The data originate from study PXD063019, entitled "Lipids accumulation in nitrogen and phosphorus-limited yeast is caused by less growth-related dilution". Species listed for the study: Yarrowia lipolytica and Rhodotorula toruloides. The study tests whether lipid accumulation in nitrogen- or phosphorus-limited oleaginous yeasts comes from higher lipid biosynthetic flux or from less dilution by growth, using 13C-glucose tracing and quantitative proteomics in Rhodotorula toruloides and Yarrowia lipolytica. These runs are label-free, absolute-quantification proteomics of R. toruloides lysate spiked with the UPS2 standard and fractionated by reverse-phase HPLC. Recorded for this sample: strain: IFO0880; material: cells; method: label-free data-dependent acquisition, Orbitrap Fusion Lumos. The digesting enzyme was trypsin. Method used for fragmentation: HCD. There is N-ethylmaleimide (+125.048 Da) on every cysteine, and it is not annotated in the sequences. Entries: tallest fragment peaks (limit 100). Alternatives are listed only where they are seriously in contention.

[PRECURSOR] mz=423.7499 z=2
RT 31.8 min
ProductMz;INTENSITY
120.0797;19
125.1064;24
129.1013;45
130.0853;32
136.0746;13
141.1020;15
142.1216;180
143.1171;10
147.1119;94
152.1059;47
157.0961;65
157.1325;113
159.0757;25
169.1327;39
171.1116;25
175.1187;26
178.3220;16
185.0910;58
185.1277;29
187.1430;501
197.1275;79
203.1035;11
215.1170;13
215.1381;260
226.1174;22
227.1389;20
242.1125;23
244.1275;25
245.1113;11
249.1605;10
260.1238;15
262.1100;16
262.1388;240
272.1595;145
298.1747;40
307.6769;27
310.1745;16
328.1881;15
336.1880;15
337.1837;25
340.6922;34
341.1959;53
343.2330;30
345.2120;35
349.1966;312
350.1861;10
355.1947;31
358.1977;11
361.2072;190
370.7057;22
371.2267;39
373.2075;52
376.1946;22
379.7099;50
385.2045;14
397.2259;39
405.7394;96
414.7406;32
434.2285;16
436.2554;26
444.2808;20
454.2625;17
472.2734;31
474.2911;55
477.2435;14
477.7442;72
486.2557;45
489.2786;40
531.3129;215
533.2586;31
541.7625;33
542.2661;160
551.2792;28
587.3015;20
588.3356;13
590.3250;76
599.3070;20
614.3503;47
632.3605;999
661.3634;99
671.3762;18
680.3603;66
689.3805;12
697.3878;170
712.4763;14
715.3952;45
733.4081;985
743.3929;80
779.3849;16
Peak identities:
632.36 y6
733.41 y7
187.14 a2
215.14 b2
262.14 y2
531.31 y5
361.21 y3
272.16 int TGL
147.11 y1
197.13 b2-H2O
185.09 int TT-H2O
474.29 y4
373.21 b4
614.35 y6-H2O
715.40 y7-H2O
129.10 y1-H2O
298.17 b3-H2O
371.23 int TGLV
345.21 a4
414.74 precursor-H2O++
130.09 y1-NH3
355.19 b4-H2O
307.68 y6-H2O++
244.13 y2-H2O
159.08 int TG
171.11 int GL
242.11 int TTG-H2O
328.19 int LVD
260.12 int TTG
385.20 int GLVD
358.20 y7-H2O++
245.11 y2-NH3
203.10 int TT
143.12 int GL-CO
Candidates:
* ITTGLVDK | 0.99
Calculated mass: 845.4858 Da | Share of listed intensity explained: 64% | Backbone bonds with an ion: 7 of 7 | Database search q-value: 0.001 | Residues the ladder does not order: none